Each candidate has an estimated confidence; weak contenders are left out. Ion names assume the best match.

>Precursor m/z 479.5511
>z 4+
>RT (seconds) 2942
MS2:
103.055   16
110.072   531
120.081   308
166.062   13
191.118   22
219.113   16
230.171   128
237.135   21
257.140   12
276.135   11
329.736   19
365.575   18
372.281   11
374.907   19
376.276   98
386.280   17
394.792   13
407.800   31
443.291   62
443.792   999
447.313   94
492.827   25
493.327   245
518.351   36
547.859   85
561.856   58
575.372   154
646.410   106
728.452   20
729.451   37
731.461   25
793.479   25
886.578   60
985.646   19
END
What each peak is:
mz,ion
376.276,y1+ +K[TMT6plex]
447.313,y2+ +A
518.351,y3+ +A
575.372,y4+ +G
646.410,y5+ +A
793.479,y6+ +F
329.736,b2++ +[TMT6plex]-AK[TMT6plex]
386.280,b3++ +L
886.578,b4+ +D
443.792,b4++
985.646,b5+ +V
493.327,b5++
561.856,b6++ +H
374.907,b6+++
191.118,FA-CO internal
219.113,FA internal
237.135,VH internal
276.135,FAG internal
110.072,Imm-H
120.081,Imm-F
230.171,cleaved tag
Proposed peptides: {"[TMT6plex]-AK[TMT6plex]LDVHFAGAAK[TMT6plex]": "high"}
Modifications: a TMT 6/10/11-plex tag on the N-terminus, a TMT 6/10/11-plex tag on K2 and a TMT 6/10/11-plex tag on K12 | Precursor error: +4.9 ppm | Explained intensity: 89% | Bonds covered: 10 of 11 | Organism: Mus musculus | Precursor neutral mass: 1914.175 Da | Order not shown by the fragments: A1-K2

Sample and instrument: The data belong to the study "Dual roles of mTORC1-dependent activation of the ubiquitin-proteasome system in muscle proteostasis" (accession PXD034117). Sampled organism(s): Mus musculus. Sample conditions: material: skeletal muscle. Digestion was done with trypsin. Run on Q Exactive HF.